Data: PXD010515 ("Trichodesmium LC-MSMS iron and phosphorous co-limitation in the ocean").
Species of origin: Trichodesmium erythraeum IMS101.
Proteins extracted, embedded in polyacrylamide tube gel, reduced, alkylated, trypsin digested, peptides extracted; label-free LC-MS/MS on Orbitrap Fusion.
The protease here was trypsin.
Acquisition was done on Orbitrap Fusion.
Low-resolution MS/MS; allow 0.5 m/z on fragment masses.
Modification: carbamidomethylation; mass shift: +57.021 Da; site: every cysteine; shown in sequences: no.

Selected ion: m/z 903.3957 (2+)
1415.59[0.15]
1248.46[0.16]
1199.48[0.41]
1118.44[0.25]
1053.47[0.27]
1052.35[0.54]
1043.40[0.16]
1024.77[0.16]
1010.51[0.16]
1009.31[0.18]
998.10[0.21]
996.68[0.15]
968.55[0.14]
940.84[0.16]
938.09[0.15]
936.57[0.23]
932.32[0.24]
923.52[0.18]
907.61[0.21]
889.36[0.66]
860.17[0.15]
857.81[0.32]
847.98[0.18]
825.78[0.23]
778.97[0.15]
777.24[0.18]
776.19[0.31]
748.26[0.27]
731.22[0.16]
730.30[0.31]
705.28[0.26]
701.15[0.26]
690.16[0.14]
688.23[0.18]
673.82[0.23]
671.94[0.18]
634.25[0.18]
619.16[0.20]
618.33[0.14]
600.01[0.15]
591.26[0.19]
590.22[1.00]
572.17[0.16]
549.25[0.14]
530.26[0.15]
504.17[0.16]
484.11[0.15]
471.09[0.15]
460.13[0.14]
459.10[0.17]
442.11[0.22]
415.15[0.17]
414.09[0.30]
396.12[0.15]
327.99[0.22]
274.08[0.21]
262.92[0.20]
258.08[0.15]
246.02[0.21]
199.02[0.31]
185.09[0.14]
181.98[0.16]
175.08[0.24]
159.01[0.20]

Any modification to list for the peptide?
Yes. Modification entry: oxidation on M2.

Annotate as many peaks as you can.
y1+ = 175.08; y5+ = 590.22; y6+ = 705.28; y7+ = 776.19; y8+ = 889.36; y9+ = 1052.35; y10+ = 1199.48; y12+ = 1415.59; b2+ = 262.92; y5-H2O+ = 572.17; y6-NH3+ = 688.23; y5+ iso1 = 591.26; y7+ iso1 = 777.24; y9+ iso1 = 1053.47

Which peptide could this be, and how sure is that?
DM[+15.9949]QDTFYLADGNLMR
Posterior probability: 0.99
Alternative assignments: n/a

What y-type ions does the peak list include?
y1, y5, y6, y7, y8, y9, y10 and y12.